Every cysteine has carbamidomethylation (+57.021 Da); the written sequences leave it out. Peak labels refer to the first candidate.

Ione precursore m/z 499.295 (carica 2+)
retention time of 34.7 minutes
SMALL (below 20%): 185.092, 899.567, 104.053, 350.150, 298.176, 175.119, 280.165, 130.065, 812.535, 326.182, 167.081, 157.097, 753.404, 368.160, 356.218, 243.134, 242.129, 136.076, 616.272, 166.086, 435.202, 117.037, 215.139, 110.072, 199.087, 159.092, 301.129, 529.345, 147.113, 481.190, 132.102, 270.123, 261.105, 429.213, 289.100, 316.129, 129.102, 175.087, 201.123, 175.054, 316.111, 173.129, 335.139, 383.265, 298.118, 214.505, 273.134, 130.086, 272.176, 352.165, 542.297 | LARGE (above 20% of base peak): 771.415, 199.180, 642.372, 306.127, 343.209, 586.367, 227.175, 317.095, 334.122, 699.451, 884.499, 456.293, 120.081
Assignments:
mz,ion
175.119,y1 +R
343.209,y3 +PA
456.293,y4 +I
642.372,y5 +W
771.415,y6 +E
884.499,y7 +L
227.175,b2 +IL
356.218,b3 +E
542.297,b4 +W
326.182,y3-NH3
753.404,y6-H2O
199.180,a2
215.139,internal-LE-CO
243.134,internal-LE
298.118,internal-EW-H2O
316.129,internal-EW
429.213,internal-LEW
159.092,imm(W)
Candidates:
  ILEWIPAR: near certain, 99%
Chemical formula: C48H76N12O11; Monoisotopic mass: 996.5757 Da; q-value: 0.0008; Observed mass: 996.575 Da; Order taken from the database: P6-A7

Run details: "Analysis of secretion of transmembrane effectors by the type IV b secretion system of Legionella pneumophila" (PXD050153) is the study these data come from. Derived from Legionella pneumophila. Digest: trypsin. Spectra from Q Exactive, fragmentation method HCD.